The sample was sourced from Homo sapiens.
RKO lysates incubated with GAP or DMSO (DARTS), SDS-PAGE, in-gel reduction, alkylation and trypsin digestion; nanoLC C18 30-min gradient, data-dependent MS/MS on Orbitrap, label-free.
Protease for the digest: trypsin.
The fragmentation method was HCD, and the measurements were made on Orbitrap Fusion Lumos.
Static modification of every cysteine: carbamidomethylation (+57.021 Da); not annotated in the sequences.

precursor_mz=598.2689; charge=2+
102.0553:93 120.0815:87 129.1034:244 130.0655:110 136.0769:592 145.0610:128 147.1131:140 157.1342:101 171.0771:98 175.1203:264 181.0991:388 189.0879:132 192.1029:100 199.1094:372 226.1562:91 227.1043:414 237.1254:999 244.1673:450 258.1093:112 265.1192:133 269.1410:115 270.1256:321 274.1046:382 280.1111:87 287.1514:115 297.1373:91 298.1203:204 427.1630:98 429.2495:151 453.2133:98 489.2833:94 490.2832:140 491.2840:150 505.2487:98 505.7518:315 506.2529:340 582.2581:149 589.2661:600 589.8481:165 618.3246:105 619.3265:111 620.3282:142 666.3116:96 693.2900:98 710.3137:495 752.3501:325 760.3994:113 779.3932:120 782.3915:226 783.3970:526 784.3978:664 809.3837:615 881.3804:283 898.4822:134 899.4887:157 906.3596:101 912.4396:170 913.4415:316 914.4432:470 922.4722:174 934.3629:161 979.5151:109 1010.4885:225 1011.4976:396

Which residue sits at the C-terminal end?
It is lysine (K).

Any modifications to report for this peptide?
None.

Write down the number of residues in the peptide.
9 residues.

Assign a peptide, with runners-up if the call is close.
QWEYCGQPK
Probability: 0.99
Next best: none close

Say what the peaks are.
589.2661 [y5+] | 136.0769 [imm. Y] | 244.1673 [y2+] | 752.3501 [y6+] | 881.3804 [y7+] | 129.1034 [y1-H2O+] | 298.1203 [b2-NH3+] | 934.3629 [b7-H2O+] | 429.2495 [y4+] | 147.1131 [y1+] | 287.1514 [a2+] | 427.1630 [b3-NH3+] | 102.0553 [imm. E] | 226.1562 [y2-H2O+] | 297.1373 [b2-H2O+]

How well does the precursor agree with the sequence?
By calculation the m/z is 598.2637, which means an error of +8.7 ppm.